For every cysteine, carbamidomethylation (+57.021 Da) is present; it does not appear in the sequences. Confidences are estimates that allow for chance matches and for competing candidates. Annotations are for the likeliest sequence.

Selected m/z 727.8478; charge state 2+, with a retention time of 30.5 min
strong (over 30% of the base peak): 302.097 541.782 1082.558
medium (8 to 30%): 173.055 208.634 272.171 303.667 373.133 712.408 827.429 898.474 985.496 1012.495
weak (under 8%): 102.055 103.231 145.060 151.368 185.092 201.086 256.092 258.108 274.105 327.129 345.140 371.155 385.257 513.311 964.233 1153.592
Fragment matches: 272.171 y2 | 385.257 y3 | 513.311 y4 | 712.408 y6 | 827.429 y7 | 898.474 y8 | 985.496 y9 | 1082.558 y10 | 541.782 y10 2+ | 1153.592 y11 | 302.097 b3 | 373.133 b4 | 274.105 a3 | 345.140 a4 | 185.092 int. PS | 258.108 int. ADA | 371.155 int. DAPS
Rank 1: DADAPSADAQQLPR (0.99)
Formula: C59H95N19O24
Error: +0.9 ppm
Matched intensity: 77%
Bonds covered: 9 of 13
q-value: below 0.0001

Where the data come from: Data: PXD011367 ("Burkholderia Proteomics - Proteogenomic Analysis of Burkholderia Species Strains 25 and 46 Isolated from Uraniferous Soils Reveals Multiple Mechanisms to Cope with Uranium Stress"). Biological source: Burkholderia sp. H5.7(2011). Experimental condition: strain: SRS-46; genome: SAMN08567954; material: cells; treatment: untreated (no uranium); dose: 0 µM uranium; time: 1 day; medium: 4 M medium with 0.04% yeast extract. Enzyme used for proteolysis: trypsin. Instrument for these spectra: Q Exactive.